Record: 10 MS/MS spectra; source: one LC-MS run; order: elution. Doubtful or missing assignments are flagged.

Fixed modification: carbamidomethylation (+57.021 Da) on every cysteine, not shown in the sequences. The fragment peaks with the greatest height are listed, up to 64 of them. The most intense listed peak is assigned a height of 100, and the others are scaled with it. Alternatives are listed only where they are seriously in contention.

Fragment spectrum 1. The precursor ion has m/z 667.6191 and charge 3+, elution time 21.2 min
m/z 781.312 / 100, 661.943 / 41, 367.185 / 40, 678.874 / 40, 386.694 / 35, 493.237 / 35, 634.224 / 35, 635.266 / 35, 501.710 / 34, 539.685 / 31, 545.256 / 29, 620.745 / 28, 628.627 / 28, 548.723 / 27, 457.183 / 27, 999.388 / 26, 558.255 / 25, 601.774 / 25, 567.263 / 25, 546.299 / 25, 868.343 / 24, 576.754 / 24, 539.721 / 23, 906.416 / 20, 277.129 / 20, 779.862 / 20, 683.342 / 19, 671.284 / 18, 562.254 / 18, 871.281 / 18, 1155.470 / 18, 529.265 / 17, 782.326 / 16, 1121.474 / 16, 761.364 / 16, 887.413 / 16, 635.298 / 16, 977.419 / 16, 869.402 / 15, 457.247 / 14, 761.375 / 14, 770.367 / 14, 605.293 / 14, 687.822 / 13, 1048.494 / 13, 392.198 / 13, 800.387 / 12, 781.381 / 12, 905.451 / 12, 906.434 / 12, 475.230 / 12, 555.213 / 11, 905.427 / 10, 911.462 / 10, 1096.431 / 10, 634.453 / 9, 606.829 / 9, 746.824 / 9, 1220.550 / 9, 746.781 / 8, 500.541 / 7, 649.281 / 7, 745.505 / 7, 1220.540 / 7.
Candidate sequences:
1. DKTESVTSGPMSPEGS[+79.9663]PSK	60%
2. DKTESVTSGPMSPEGSPS[+79.9663]K	25%
Peak assignments for the first candidate:
| m/z | ion |
|---|---|
| 555.21 | y5 |
| 781.31 | y7 |
| 868.34 | y8 |
| 999.39 | y9 |
| 1096.43 | y10 |
| 548.72 | y10^2 |
| 620.75 | y12^2 |
| 671.28 | y13^2 |
| 761.36 | b7 |
| 905.43 | b9 |
| 567.26 | b11^2 |
| 1220.55 | b12 |
| 457.25 | y5-H3PO4 |
| 683.34 | y7-H3PO4 |
| 770.37 | y8-H3PO4 |
| 539.72 | y10-H2O^2 |
| 779.86 | y16-H3PO4^2 |
| 887.41 | b9-H2O |
| 493.24 | b10-NH3^2 |
| 558.26 | b11-H2O^2 |
| 601.77 | b12-H2O^2 |
| 661.94 | precursor-NH3^3 |

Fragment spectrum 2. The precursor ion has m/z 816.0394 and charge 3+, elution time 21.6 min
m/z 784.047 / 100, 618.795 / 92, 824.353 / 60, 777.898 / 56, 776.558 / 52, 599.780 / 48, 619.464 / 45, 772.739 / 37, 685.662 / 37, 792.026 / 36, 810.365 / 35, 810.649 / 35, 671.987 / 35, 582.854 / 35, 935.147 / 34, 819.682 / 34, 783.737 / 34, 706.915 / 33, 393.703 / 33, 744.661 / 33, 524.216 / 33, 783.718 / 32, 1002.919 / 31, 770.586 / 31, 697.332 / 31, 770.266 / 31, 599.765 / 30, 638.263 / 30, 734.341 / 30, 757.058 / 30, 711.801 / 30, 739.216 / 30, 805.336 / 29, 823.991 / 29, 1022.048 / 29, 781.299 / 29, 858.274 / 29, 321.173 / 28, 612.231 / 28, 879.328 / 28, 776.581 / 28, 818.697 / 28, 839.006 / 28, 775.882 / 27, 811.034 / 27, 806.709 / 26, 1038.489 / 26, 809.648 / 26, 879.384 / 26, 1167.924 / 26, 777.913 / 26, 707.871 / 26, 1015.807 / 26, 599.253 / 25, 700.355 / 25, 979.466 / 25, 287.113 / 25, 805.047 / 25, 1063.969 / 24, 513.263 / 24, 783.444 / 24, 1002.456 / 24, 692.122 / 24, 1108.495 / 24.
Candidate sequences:
1. ITEVSCKS[+79.9663]PQPDPVKT[+79.9663]PTSSK	15%
2. ITEVS[+79.9663]CKSPQPDPVKT[+79.9663]PTSSK	10%
Peak assignments for the first candidate:
| m/z | ion |
|---|---|
| 321.17 | y3 |
| 618.80 | y11^2 |
| 744.66 | y19^3 |
| 711.80 | b12^2 |
| 810.37 | precursor-NH3^3 |

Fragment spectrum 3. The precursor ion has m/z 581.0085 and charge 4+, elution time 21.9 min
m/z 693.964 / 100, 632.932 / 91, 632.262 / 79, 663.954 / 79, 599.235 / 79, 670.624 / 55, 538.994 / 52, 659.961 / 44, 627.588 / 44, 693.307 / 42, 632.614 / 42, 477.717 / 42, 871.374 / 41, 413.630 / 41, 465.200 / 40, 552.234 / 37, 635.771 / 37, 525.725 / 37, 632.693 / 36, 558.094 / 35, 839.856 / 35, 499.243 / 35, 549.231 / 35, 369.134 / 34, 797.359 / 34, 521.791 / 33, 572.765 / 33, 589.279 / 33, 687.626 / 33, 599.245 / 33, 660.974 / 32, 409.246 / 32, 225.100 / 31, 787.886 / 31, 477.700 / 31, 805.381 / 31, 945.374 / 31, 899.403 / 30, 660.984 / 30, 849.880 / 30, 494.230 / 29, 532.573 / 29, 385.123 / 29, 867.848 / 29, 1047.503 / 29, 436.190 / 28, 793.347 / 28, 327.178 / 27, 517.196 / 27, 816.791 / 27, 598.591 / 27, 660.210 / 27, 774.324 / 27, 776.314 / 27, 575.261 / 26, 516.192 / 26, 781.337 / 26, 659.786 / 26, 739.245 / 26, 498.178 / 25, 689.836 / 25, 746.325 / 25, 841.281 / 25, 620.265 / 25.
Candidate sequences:
1. IWQGEDTCICVGVGFS[+79.9663]EKR	50%
2. IWQGEDT[+79.9663]CICVGVGFSEKR	10%
Peak assignments for the first candidate:
| m/z | ion |
|---|---|
| 599.25 | y4 |
| 746.33 | y5 |
| 805.38 | y14-H3PO4^2 |

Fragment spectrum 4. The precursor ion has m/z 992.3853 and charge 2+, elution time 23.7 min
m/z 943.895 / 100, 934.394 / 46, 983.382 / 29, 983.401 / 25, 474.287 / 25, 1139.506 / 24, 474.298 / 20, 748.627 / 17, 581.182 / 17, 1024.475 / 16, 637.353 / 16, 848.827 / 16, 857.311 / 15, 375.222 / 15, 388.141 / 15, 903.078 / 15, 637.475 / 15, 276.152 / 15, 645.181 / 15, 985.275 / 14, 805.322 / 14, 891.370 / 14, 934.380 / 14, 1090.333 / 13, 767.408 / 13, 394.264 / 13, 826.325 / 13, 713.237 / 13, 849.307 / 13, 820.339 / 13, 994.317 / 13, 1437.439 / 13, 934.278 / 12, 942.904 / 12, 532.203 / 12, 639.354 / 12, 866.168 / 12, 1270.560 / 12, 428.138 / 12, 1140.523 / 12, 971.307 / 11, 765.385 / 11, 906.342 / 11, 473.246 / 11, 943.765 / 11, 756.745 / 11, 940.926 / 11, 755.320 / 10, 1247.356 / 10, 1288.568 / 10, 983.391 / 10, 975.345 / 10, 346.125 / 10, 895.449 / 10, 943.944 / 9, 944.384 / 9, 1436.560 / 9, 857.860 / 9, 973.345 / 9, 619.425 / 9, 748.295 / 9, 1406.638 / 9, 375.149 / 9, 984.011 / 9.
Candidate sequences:
1. TADSSS[+79.9663]SEDEEEYVVEK	40%
2. TADSS[+79.9663]SSEDEEEYVVEK	30%
3. TADSSSS[+79.9663]EDEEEYVVEK	25%
Peak assignments for the first candidate:
| m/z | ion |
|---|---|
| 276.15 | y2 |
| 375.22 | y3 |
| 474.29 | y4 |
| 637.35 | y5 |
| 895.45 | y7 |
| 1024.48 | y8 |
| 1139.51 | y9 |
| 805.32 | y13^2 |
| 848.83 | y14^2 |
| 906.34 | y15^2 |
| 375.15 | b4 |
| 983.38 | precursor-H2O^2 |

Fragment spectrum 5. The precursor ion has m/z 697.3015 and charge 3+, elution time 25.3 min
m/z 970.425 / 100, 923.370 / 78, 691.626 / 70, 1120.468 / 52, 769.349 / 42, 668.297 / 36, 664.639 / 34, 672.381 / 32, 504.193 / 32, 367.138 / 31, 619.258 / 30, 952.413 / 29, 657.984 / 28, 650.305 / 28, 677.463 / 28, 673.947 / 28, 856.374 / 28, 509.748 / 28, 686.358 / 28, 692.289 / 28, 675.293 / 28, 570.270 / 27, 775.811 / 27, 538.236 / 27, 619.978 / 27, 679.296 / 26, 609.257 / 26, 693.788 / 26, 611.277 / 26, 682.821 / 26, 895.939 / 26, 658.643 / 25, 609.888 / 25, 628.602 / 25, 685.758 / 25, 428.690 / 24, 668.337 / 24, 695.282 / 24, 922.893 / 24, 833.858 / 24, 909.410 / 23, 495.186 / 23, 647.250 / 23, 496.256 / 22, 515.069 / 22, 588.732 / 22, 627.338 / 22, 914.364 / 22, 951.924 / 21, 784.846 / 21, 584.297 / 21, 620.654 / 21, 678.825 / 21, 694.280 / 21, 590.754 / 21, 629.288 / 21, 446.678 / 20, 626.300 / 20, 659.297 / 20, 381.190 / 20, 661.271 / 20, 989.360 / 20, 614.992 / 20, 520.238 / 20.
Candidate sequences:
1. STPSHGS[+79.9663]VSSLNSTGSLS[+79.9663]PK	25%
2. S[+79.9663]TPSHGSVSSLNSTGSLS[+79.9663]PK	25%
3. ST[+79.9663]PSHGSVSSLNSTGSLS[+79.9663]PK	15%
4. STPS[+79.9663]HGSVSSLNSTGSLS[+79.9663]PK	10%
Peak assignments for the first candidate:
| m/z | ion |
|---|---|
| 611.28 | y5 |
| 668.30 | y6 |
| 769.35 | y7 |
| 856.37 | y8 |
| 428.69 | y8^2 |
| 970.43 | y9 |
| 629.29 | y12^2 |
| 678.83 | y13^2 |
| 504.19 | b10^2 |
| 1120.47 | b11 |
| 661.27 | b13^2 |
| 952.41 | y9-H2O |
| 909.41 | b10-H3PO4 |
| 989.36 | b10-H2O |
| 495.19 | b10-H2O^2 |
| 609.26 | b12-NH3^2 |
| 664.64 | precursor-H3PO4^3 |
| 691.63 | precursor-NH3^3 |

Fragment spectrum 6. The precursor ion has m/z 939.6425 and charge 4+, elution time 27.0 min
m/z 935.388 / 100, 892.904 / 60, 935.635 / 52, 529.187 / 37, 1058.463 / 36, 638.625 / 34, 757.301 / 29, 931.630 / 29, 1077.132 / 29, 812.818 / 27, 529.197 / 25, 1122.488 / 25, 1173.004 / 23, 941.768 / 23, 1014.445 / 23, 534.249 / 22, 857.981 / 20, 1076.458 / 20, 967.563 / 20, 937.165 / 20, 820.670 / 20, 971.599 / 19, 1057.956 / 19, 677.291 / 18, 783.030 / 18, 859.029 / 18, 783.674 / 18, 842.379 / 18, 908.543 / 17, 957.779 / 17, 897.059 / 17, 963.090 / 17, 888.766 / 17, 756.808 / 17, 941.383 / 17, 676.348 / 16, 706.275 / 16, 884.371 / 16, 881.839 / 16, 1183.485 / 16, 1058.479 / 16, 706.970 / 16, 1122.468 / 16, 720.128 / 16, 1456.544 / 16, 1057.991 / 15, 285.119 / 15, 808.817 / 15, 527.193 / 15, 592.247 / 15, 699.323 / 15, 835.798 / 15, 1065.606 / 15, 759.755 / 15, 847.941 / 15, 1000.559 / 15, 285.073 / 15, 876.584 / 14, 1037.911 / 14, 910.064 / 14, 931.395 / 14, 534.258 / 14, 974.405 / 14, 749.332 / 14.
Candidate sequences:
1. DPDSNPY[+79.9663]SLLDNTESDQTADTDASESHHSTNRR	60%
2. DPDSNPYS[+79.9663]LLDNTESDQTADTDASESHHSTNRR	20%
3. DPDS[+79.9663]NPYSLLDNTESDQTADTDASESHHSTNRR	5%
Peak assignments for the first candidate:
| m/z | ion |
|---|---|
| 749.33 | y13^2 |
| 842.38 | y15^2 |
| 892.90 | y16^2 |
| 1014.45 | y18^2 |
| 1057.96 | y19^2 |
| 1122.49 | y20^2 |
| 1173.00 | y21^2 |
| 963.09 | y26^3 |
| 1076.46 | y28^3 |
| 529.19 | b5 |
| 884.37 | y16-NH3^2 |
| 935.39 | precursor-NH3^4 |
| 935.64 | precursor-NH3^4 isotope |
| 1058.46 | y19^2 isotope |

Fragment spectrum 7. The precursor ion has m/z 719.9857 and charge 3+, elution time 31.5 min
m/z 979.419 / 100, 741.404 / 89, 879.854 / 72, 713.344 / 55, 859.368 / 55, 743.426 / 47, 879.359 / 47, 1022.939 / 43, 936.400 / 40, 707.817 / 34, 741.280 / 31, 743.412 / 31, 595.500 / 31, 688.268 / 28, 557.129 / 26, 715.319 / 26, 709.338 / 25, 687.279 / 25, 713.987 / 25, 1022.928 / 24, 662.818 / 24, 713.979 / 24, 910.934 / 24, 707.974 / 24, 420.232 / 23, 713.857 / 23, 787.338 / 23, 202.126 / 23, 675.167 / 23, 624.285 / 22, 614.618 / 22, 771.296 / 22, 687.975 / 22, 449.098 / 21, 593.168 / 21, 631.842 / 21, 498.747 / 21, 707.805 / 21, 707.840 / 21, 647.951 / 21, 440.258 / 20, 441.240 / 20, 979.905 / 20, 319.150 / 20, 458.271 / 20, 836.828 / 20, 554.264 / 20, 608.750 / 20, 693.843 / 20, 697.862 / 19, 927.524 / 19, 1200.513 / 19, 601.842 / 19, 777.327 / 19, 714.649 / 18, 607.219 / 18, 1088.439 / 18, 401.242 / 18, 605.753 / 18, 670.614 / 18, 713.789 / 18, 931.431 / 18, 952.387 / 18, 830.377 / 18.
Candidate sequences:
1. LSSLGEEMREDGLS[+79.9663]PNESK	75%
2. LSSLGEEMREDGLSPNES[+79.9663]K	15%
Peak assignments for the first candidate:
| m/z | ion |
|---|---|
| 741.28 | y6 |
| 879.36 | y15^2 |
| 979.42 | y17^2 |
| 1022.93 | y18^2 |
| 401.24 | b4 |
| 624.29 | b11^2 |
| 709.34 | b13^2 |
| 777.33 | y13-H2O^2 |
| 830.38 | y15-H3PO4^2 |
| 713.98 | precursor-H2O^3 |
| 879.85 | y15^2 isotope |

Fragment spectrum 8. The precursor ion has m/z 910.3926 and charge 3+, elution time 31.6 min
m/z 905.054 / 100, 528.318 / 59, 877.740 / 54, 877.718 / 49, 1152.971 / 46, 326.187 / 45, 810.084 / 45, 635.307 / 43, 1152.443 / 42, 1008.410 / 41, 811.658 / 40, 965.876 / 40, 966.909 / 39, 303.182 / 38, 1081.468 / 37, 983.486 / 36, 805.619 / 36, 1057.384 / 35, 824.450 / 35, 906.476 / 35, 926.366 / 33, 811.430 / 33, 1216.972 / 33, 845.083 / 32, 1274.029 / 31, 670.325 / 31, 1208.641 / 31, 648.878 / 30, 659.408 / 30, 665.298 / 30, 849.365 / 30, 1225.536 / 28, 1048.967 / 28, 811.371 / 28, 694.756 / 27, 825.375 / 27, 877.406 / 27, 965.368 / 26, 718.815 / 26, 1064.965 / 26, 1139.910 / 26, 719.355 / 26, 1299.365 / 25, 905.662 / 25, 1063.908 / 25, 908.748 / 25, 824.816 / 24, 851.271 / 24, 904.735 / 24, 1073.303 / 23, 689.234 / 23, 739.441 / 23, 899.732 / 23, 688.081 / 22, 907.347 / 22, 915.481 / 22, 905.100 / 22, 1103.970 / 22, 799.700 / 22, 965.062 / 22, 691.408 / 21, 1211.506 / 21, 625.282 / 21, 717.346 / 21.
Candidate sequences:
1. ALIQTCLNS[+79.9663]PDS[+79.9663]PPRSDPTTDQR	90%
Peak assignments:
| m/z | ion |
|---|---|
| 303.18 | y2 |
| 717.35 | y6 |
| 635.31 | y11^2 |
| 718.82 | y12^2 |
| 965.37 | y16^2 |
| 1152.44 | y19^2 |
| 1081.47 | b9 |
| 670.33 | b6-NH3 |
| 983.49 | b9-H3PO4 |
| 877.74 | precursor-H3PO4^3 |
| 965.88 | y16^2 isotope |

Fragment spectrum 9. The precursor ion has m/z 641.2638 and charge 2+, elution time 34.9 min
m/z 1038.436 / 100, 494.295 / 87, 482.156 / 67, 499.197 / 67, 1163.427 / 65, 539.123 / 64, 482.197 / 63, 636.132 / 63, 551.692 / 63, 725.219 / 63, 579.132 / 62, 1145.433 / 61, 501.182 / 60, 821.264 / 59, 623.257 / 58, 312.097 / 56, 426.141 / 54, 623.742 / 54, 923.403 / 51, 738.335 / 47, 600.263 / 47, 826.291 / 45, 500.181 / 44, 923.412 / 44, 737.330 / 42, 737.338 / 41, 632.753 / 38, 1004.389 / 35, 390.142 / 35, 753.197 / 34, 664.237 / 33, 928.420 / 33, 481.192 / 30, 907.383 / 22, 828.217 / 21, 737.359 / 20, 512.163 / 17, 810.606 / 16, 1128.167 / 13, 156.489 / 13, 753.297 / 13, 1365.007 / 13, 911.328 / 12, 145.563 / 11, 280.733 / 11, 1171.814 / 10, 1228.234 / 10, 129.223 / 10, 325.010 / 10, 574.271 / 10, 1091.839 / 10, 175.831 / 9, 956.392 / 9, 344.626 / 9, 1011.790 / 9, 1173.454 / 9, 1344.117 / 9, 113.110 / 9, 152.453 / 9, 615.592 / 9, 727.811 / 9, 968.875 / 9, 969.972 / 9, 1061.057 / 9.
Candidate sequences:
1. ENDWYLAY[+79.9663]K	85%
Peak assignments:
| m/z | ion |
|---|---|
| 390.14 | y2 |
| 574.27 | y4 |
| 737.33 | y5 |
| 923.40 | y6 |
| 1038.44 | y7 |
| 632.75 | precursor-NH3^2 |

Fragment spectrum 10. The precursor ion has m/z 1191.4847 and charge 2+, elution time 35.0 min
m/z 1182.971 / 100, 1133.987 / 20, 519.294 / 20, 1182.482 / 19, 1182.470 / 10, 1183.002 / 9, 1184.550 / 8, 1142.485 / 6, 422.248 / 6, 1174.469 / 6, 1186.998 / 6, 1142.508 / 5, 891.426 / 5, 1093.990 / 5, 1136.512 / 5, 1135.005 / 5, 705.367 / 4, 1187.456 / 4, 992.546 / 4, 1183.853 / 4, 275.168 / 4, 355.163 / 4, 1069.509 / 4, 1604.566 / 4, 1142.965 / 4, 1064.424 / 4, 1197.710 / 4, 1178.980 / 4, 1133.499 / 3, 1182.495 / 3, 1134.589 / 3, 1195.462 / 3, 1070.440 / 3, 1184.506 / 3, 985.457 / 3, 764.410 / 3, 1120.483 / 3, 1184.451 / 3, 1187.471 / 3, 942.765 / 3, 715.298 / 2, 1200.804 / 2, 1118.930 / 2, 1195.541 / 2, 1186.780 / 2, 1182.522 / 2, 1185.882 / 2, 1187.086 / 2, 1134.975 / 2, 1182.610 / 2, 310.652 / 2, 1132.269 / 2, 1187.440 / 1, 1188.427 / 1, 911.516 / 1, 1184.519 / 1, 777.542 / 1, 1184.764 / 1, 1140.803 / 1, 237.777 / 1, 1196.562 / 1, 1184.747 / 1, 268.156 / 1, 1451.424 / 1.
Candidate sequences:
1. QDKPMDTS[+79.9663]VLS[+79.9663]EEGGEPFQK	45%
2. QDKPMDT[+79.9663]SVLS[+79.9663]EEGGEPFQK	40%
3. QDKPMDT[+79.9663]S[+79.9663]VLSEEGGEPFQK	5%
Peak assignments for the first candidate:
| m/z | ion |
|---|---|
| 275.17 | y2 |
| 519.29 | y4 |
| 705.37 | y6 |
| 891.43 | y8 |
| 1187.46 | y10 |
| 715.30 | b6 |
| 1118.93 | y19-NH3^2 |
| 355.16 | b3-NH3 |
| 1064.42 | b9-H2O |
| 1142.49 | precursor-H3PO4^2 |
| 1182.48 | precursor-H2O^2 |
| 1182.97 | precursor-NH3^2 |

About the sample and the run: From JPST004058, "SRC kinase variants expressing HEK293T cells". Taxon: Homo sapiens. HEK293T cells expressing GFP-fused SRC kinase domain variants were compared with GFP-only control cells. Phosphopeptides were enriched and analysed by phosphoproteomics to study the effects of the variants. Sample conditions: strain: HEK293T; material: cell lysate; extract: TiO2 phosphopeptide enrichment. Digestion: trypsin.